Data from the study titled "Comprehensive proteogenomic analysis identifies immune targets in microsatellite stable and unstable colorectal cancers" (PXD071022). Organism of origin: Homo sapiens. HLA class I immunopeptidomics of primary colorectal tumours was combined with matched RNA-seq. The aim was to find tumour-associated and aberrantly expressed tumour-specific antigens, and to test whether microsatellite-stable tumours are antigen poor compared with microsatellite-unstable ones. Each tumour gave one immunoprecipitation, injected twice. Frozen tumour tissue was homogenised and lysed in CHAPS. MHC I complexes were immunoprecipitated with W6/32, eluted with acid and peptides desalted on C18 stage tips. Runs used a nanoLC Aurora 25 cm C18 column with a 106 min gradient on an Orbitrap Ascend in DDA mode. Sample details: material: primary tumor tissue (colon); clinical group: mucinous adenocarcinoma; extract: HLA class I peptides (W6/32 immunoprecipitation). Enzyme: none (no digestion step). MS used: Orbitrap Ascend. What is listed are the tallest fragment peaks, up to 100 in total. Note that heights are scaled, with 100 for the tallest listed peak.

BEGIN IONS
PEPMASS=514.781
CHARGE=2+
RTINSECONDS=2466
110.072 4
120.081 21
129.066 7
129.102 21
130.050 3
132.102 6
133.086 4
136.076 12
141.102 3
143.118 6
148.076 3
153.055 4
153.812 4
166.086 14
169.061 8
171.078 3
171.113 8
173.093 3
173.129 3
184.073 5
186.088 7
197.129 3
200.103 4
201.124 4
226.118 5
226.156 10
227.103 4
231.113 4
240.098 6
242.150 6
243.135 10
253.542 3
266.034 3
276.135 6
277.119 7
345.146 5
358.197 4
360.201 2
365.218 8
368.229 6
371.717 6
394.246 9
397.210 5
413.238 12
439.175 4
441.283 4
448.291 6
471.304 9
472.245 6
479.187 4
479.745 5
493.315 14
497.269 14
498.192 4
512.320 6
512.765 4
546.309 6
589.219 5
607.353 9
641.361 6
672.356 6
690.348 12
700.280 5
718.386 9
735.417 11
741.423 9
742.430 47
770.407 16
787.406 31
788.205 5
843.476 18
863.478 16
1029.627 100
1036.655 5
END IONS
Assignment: KPPAVNQQF - almost certain
Theoretical neutral mass: 1027.5451 Da | Explained intensity: 19% | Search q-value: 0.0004 | Protein: Tubulin monoglutamylase TTLL4 (TTLL4, Q14679) | Residues: 380-388
Identified fragments:
- 120.081: Imm-F
- 148.076: y1-H2O
- 166.086: y1
- 226.156: b2
- 276.135: y2-H2O
- 277.119: y2-NH3
- 394.246: b4
- 493.315: b5
- 607.353: b6
- 718.386: b7-NH3
- 735.417: b7
- 863.478: b8